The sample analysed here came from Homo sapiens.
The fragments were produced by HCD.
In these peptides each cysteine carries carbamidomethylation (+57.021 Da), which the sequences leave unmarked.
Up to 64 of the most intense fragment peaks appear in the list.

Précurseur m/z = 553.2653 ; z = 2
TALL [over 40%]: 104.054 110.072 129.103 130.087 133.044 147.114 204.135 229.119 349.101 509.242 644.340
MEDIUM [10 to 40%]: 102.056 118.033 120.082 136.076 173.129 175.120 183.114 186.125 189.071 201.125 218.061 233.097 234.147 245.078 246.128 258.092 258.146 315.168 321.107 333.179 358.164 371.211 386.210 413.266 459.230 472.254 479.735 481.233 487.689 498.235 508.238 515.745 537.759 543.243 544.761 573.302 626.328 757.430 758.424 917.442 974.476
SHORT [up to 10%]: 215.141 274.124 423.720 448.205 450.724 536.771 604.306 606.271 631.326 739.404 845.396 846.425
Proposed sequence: MGCLATTHSK, very strong, 99%
Modifications: only the fixed ones
Calculated mass: 1104.5056 Da
Intensity explained: 48%
Bonds covered: 9 of 9
Source protein: 4-aminobutyrate aminotransferase, mitochondrial (ABAT, P80404)
Location: 222-231
Protein's organism: Homo sapiens
Peaks accounted for:
147.11  y1
234.15  y2
371.21  y3
472.25  y4
573.30  y5
644.34  y6
757.43  y7
459.23  y8++
974.48  y9
189.07  b2
349.10  b3
129.10  y1-H2O
130.09  y1-NH3
626.33  y6-H2O
450.72  y8-NH3++
321.11  a3
104.05  immonium M
110.07  immonium H
133.04  immonium C(cam)